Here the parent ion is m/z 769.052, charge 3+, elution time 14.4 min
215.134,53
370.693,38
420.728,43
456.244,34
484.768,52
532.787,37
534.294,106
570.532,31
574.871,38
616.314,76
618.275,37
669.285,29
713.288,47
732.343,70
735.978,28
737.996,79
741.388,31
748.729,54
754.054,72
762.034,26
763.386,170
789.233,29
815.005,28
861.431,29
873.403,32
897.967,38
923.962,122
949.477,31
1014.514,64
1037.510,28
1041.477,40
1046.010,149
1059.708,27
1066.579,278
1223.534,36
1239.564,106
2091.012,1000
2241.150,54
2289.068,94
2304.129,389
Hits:
1) KKPGEEAVAGVPTGGPQENPM(+15.99)PV [low]
Observed mass: 2304.134 Da
Peak annotations:
713.288 internal-PQENPM(+15.99)
763.386 precursor-NH3³⁺
923.962 b19²⁺
1037.510 b21-NH3²⁺
1041.477 y10
1046.010 b21²⁺
1066.579 b11
1239.564 y12
2091.012 b21

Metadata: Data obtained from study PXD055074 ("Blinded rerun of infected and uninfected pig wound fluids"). The biological material was derived from Sus scrofa domesticus. Recorded for this sample: material: wound fluid from dressing; time: 24 hours post infection (day 1); extract: endogenous peptides (30 kDa filtrate). Digested with trypsin. Instrument used: timsTOF HT.